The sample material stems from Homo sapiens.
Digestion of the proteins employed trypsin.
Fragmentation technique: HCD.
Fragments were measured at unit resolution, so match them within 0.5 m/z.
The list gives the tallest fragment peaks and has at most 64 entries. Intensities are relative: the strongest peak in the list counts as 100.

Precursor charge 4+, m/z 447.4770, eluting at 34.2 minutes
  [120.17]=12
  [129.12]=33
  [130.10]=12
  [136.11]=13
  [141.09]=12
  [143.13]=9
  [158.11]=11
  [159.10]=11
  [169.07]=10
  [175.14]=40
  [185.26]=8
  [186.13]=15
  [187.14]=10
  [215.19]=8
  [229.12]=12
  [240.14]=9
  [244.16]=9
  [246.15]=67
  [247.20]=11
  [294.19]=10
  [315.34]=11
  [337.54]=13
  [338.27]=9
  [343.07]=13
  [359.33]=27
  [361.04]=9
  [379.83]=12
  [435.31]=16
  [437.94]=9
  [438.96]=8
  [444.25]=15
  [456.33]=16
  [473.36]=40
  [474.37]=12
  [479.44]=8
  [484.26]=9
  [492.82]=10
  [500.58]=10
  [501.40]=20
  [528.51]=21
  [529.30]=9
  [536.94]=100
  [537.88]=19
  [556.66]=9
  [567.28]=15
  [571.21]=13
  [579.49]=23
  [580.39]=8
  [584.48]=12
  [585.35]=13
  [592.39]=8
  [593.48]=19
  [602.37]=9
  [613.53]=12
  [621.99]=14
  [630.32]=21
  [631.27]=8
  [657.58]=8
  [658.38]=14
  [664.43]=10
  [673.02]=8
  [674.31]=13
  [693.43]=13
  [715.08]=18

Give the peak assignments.
y1 +R	175.14
y2 +A	246.15
y3 +I	359.33
y5 +EN	602.37
y11 2+	673.02
b2 +AN	186.13
b8 2+	479.44
b9 2+ +D	536.94
b10 2+ +I	593.48
b12 2+ +EN	715.08
y2-NH3	229.12
y4-NH3	456.33
b2-NH3	169.07
y4 or y8 2+	473.36
imm. W	159.10

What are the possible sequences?
ANEKWGRDDIENIAR (0.99)

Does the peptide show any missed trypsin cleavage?
2 missed, following K4 and R7.

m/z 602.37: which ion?
m/z 602.37 represents y5, namely the last 5 residues (ENIAR), charge 1+.

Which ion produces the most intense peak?
Ion: b9 2+. m/z: 536.94. Corresponds to the first 9 residues (ANEKWGRDD), charge 2+.

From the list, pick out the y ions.
y1, y2, y3, y5 and y11.